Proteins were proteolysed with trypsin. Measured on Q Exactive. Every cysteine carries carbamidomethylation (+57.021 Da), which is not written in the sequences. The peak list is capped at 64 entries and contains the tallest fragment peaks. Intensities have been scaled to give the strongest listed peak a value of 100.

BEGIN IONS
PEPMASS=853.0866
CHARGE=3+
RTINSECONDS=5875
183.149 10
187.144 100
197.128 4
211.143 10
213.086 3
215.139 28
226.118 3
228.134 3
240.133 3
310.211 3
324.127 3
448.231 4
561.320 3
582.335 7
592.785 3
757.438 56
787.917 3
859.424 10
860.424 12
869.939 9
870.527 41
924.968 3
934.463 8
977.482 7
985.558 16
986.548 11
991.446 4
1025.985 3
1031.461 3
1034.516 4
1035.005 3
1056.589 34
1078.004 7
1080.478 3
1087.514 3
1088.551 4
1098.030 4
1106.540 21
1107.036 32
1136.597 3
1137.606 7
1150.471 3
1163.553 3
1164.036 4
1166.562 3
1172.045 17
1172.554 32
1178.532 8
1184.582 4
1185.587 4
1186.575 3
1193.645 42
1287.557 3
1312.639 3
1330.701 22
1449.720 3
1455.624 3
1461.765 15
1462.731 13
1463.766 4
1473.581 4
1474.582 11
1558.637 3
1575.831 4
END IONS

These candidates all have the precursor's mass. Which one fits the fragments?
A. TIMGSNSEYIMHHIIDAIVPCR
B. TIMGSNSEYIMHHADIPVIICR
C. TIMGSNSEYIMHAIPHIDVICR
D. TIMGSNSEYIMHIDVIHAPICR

TIMGSNSEYIMHHADIPVIICR, candidate B. Matches (b and y ions) = 11 for A, 16 for B, 11 for C and 11 for D.

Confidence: firm, 99%
Fragment matches:
448.231 → y3
561.320 → y4
757.438 → y6
870.527 → y7
985.558 → y8
1056.589 → y9
1193.645 → y10
1330.701 → y11
1461.765 → y12
787.917 → y13++
977.482 → y16++
1034.516 → y17++
1078.004 → y18++
1106.540 → y19++
1172.045 → y20++
215.139 → b2
924.968 → y15-H2O++
1025.985 → y17-NH3++
1098.030 → y19-NH3++
1163.553 → y20-NH3++
197.128 → b2-H2O
187.144 → a2
183.149 → internal IP-CO
211.143 → internal IP
310.211 → internal IPV
324.127 → internal HAD
1107.036 → y19++ M+1
1172.554 → y20++ M+1